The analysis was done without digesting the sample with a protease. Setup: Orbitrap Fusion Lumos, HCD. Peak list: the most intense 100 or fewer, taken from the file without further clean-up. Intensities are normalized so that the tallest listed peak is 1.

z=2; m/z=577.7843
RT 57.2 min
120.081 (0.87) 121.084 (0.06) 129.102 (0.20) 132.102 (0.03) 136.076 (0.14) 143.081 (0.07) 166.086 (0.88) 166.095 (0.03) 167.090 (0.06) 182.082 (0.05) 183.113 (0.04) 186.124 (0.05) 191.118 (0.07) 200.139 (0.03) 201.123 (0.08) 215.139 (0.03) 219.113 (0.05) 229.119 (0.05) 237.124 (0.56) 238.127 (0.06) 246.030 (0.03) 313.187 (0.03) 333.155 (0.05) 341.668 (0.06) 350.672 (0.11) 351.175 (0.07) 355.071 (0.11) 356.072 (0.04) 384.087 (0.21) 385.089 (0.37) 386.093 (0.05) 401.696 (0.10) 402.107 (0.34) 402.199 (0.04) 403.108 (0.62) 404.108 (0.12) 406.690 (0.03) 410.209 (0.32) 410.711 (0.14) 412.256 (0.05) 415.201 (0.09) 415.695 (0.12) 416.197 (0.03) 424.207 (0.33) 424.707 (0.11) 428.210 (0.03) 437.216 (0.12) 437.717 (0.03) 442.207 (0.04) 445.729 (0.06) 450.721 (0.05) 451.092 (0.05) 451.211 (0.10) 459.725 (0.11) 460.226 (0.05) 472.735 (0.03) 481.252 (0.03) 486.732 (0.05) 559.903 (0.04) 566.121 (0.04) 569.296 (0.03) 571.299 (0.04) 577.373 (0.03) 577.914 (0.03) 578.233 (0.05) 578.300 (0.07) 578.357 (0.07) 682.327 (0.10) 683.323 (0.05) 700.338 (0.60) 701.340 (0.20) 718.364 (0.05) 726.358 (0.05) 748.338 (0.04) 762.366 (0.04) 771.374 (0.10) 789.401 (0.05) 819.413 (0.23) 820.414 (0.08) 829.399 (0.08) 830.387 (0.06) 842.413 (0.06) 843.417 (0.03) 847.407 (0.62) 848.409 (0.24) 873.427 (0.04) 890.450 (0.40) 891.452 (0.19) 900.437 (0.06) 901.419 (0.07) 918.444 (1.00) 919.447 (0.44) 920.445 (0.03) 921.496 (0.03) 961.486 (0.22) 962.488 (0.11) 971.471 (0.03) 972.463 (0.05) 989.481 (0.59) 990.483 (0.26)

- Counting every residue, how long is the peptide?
  Peptide length = 10 residues.

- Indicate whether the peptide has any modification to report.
  No, there is none to report.

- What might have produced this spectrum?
  EVRNSNFAAF
Probability correct: 0.99

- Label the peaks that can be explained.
  b(8) 918.444
y(1) 166.086
imm F 120.081
b(7) 847.407
b(6) 700.338
b(9) 989.481
y(2) 237.124
b(8) 13C 919.447
a(8) 890.450
b(7)²⁺ 424.207
b(9) 13C 990.483
b(7) 13C 848.409
a(7) 819.413
a(9) 961.486
b(6) 13C 701.340
a(8) 13C 891.452
b(7)-NH3²⁺ 415.695
y(4)-H2O 437.216
b(7)²⁺ 13C 424.707
b(8)²⁺ 459.725
b(6)²⁺ 350.672
a(9) 13C 962.488
b(6)-H2O 682.327
b(8)-NH3²⁺ 451.211
b(7)-H2O²⁺ 415.201
a(2) 201.123
b(7)-H2O 829.399
a(7) 13C 820.414
int AA 143.081
b(6)²⁺ 13C 351.175
b(8)-NH3 901.419
imm F 13C 121.084
b(8)-H2O 900.437
y(1) 13C 167.090
y(2) 13C 238.127
b(6)-H2O²⁺ 341.668
b(7)-NH3 830.387
int NFA 333.155
y(2)-H2O 219.113
b(2) 229.119
b(8)²⁺ 13C 460.226
b(9)-NH3 972.463
b(8)-H2O²⁺ 450.721
b(9)-NH3²⁺ 486.732
b(9)-H2O 971.471
b(4)-H2O 481.252
b(8) 13C2 920.445
b(7)-NH3²⁺ 13C 416.197

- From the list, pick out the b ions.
  b2, b6, b7, b8 and b9.

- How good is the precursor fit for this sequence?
  Calculated m/z: 577.7831; error: +2.1 ppm.

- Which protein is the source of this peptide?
  Ras-related GTP-binding protein A (RRAGA, Q7L523), residues 253 to 262 (not unique: other genes encoding it, 1).